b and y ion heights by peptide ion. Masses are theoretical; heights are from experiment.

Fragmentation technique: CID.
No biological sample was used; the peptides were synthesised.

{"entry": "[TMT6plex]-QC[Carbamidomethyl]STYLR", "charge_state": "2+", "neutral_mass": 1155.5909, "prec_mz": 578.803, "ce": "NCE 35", "peaks": [[175.12, 220, "y1"], [288.20, 60, "y2"], [320.18, 10, "y5^2"], [358.23, 230, "b1"], [400.19, 20, "y6^2"], [451.27, 90, "y3"], [518.26, 200, "b2"], [552.31, 120, "y4"], [605.29, 120, "b3"], [639.35, 150, "y5"], [706.34, 529, "b4"], [799.38, 460, "y6"], [869.40, 999, "b5"], [982.49, 719, "b6"]]}

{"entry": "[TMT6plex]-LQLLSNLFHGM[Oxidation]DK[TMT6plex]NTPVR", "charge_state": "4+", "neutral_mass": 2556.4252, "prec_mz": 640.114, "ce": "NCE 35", "peaks": [[315.20, 77, "y6^3"], [343.25, 230, "b1"], [467.25, 461, "y10^3"], [471.31, 230, "b2"], [472.29, 615, "y4"], [516.27, 154, "y11^3"], [529.81, 77, "y7^2"], [553.97, 154, "y12^3"], [584.40, 692, "b3"], [586.33, 307, "y5"], [591.98, 154, "y13^3"], [603.33, 230, "y8^2"], [620.99, 768, "y14^3"], [631.84, 768, "y9^2"], [648.39, 154, "b9^2"], [658.69, 154, "y15^3"], [676.90, 77, "b10^2"], [696.38, 154, "y16^3"], [697.48, 307, "b4"], [700.37, 999, "y10^2"], [729.74, 154, "b15^3"], [739.07, 230, "y17^3"], [750.42, 77, "b11^2"], [773.90, 768, "y11^2"], [784.51, 154, "b5"], [795.11, 384, "b17^3"], [807.93, 230, "b12^2"], [830.45, 230, "y12^2"], [887.47, 154, "y13^2"], [898.56, 538, "b6"], [930.98, 307, "y14^2"], [943.59, 77, "y6"], [1011.64, 230, "b7"], [1158.71, 230, "b8"]]}

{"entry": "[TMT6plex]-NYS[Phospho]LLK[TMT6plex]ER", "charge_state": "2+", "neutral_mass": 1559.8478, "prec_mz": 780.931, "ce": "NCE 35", "peaks": [[304.16, 100, "y2"], [344.21, 260, "b1"], [387.76, 30, "y4^2"], [444.30, 40, "y5^2"], [507.28, 450, "b2"], [609.33, 110, "y7^2"], [629.35, 60, "b6^2"], [661.42, 709, "y3"], [674.27, 70, "b3"], [693.88, 310, "b7^2"], [774.50, 150, "y4"], [887.59, 999, "y5"], [900.44, 390, "b5"], [1054.59, 150, "y6"], [1217.65, 80, "y7"], [1257.70, 170, "b6"], [1386.74, 440, "b7"]]}

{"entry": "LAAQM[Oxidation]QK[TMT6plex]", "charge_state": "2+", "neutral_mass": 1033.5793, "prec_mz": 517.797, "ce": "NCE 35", "peaks": [[185.13, 70, "b2"], [256.17, 50, "b3"], [376.28, 400, "y1"], [384.22, 110, "b4"], [390.22, 290, "y4^2"], [425.74, 999, "y5^2"], [461.25, 170, "y6^2"], [504.33, 430, "y2"], [531.26, 80, "b5"], [651.37, 460, "y3"], [659.32, 110, "b6"], [779.43, 50, "y4"], [850.47, 50, "y5"]]}

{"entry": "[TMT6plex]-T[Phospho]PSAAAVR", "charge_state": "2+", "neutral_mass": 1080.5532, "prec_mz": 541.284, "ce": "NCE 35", "peaks": [[175.12, 60, "y1"], [345.22, 20, "y3"], [411.18, 490, "b1"], [416.26, 40, "y4"], [487.30, 50, "y5"], [508.24, 20, "b2"], [666.31, 10, "b4"], [671.38, 999, "y7"], [737.34, 30, "b5"], [808.38, 70, "b6"], [907.45, 50, "b7"]]}

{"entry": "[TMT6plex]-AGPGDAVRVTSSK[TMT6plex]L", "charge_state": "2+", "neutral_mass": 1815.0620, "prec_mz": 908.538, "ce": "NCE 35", "peaks": [[301.21, 50, "b1"], [358.23, 50, "b2"], [512.30, 30, "b4"], [577.33, 10, "b10^2"], [595.38, 729, "y9^2"], [627.33, 999, "b5"], [652.89, 10, "y10^2"], [663.42, 10, "y4"], [664.36, 10, "b12^2"], [698.37, 20, "b6"], [729.93, 50, "y12^2"], [758.44, 100, "y13^2"], [764.47, 20, "y5"], [842.99, 30, "b13^2"], [863.54, 90, "y6"], [953.54, 20, "b8"], [1189.75, 989, "y9"], [1304.77, 20, "y10"], [1458.85, 40, "y12"], [1515.87, 60, "y13"]]}

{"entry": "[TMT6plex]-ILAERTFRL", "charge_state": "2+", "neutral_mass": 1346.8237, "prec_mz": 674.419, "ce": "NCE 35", "peaks": [[343.25, 100, "b1"], [446.75, 67, "y7^2"], [456.34, 67, "b2"], [527.38, 67, "b3"], [530.82, 67, "b7^2"], [536.32, 67, "y4"], [608.87, 999, "b8^2"], [656.42, 366, "b4"], [692.42, 133, "y5"], [812.52, 33, "b5"], [1005.58, 33, "y8"], [1060.64, 67, "b7"]]}

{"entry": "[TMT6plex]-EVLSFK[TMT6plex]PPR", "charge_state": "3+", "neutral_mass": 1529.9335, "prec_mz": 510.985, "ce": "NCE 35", "peaks": [[175.12, 50, "y1"], [272.17, 50, "y2"], [359.21, 80, "b1"], [363.74, 20, "y4^2"], [369.22, 140, "y3"], [437.28, 30, "y5^2"], [458.28, 80, "b2"], [480.80, 130, "y6^2"], [537.34, 70, "y7^2"], [571.37, 60, "b3"], [581.87, 999, "b6^2"], [586.87, 190, "y8^2"], [630.39, 80, "b7^2"], [658.40, 60, "b4"], [678.92, 90, "b8^2"], [726.48, 20, "y4"], [805.47, 40, "b5"], [873.55, 10, "y5"], [960.58, 30, "y6"]]}

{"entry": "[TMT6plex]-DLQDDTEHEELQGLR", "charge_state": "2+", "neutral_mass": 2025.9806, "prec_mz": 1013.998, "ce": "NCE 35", "peaks": [[345.20, 130, "b1"], [458.28, 60, "b2"], [473.28, 40, "y4"], [586.34, 190, "b3"], [656.80, 50, "b9^2"], [701.37, 390, "b4"], [715.41, 150, "y6"], [721.33, 40, "y12^2"], [777.86, 60, "b11^2"], [816.39, 519, "b5"], [841.90, 190, "y14^2"], [844.45, 80, "y7"], [870.40, 20, "b13^2"], [917.44, 30, "b6"], [926.94, 60, "b14^2"], [981.51, 999, "y8"], [1046.48, 150, "b7"], [1110.55, 70, "y9"], [1183.54, 50, "b8"], [1211.60, 500, "y10"], [1312.59, 120, "b9"], [1326.63, 380, "y11"], [1441.63, 200, "b10"], [1554.71, 50, "b11"], [1569.71, 60, "y13"], [1682.77, 170, "b12"], [1739.79, 20, "b13"], [1852.88, 50, "b14"]]}